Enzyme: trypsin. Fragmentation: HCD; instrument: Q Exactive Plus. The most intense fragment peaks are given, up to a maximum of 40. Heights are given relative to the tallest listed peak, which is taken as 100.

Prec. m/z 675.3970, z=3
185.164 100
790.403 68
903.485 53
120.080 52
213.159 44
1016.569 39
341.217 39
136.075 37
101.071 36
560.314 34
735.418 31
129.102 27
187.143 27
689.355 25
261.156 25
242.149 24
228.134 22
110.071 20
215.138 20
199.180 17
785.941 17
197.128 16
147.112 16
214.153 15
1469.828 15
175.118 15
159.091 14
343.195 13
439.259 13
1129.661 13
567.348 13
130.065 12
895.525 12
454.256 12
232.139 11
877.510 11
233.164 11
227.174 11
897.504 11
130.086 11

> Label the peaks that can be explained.
147.112,y1 +K
261.156,y3 +GG
560.314,y5 +GK(gg)
689.355,y6 +E
790.403,y7 +T
903.485,y8 +L
1016.569,y9 +L
1129.661,y10 +I
1469.828,y14
735.418,y14²⁺
785.941,y15²⁺ +T
213.159,b2 +LV
341.217,b3 +Q
895.525,b9
129.102,y1-H2O
130.086,y1-NH3
897.504,y17-H2O²⁺
877.510,b9-H2O
185.164,a2
187.143,int LT-CO
197.128,int LT-H2O
199.180,int IL-CO
214.153,int QL-CO
215.138,int LT
227.174,int IL
228.134,int VQ
242.149,int QL
343.195,int QLT
567.348,int PATAIL
101.071,imm. Q

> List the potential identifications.
LVQLTPATAILLTEGK(gg)GGK
Conf.: 99%

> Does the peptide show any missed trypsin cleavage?
The peptide contains none.

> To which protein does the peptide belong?
Copper-transporting ATPase RAN1 (RAN1, Q9S7J8), residues 434 to 452 (not unique: other genes encoding it, 4).

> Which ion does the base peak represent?
The ion observed at m/z 185.164 is a2. It represents the first 2 residues (LV), charge 1+, minus CO.

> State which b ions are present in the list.
b2, b3 and b9.